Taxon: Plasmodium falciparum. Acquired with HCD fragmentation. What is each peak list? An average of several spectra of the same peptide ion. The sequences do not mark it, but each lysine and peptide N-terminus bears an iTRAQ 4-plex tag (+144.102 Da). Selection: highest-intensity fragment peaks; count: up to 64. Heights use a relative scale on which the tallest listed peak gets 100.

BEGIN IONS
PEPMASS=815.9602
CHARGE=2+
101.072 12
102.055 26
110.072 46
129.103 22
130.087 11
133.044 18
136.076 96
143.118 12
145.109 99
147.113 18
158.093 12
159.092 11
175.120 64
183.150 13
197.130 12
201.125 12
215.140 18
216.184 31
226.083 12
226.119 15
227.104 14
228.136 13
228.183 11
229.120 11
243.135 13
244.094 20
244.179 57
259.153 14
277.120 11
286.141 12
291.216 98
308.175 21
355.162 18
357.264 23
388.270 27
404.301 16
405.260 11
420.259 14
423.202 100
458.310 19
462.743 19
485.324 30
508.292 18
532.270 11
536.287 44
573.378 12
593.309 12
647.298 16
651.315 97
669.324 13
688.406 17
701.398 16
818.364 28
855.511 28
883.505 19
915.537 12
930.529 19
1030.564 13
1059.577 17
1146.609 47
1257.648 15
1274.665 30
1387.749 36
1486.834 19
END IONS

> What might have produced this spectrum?
VIQSEIETEIAVR
Confidence: 0.99
Close rivals: none

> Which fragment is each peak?
| m/z | ion |
|---|---|
| 175.120 | y1 |
| 458.310 | y4 |
| 688.406 | y6 |
| 930.529 | y8 |
| 1059.577 | y9 |
| 1146.609 | y10 |
| 1274.665 | y11 |
| 1387.749 | y12 |
| 244.179 | b1 |
| 357.264 | b2 |
| 485.324 | b3 |
| 701.398 | b5 |
| 158.093 | y1-NH3 |
| 1257.648 | y11-NH3 |
| 216.184 | a1 |
| 101.072 | imm. Q |
| 102.055 | imm. E |
| 145.109 | whole tag |

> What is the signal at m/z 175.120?
That peak, m/z 175.120, is y1: the last residue (R), charge 1+.

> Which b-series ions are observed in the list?
b1, b2, b3 and b5.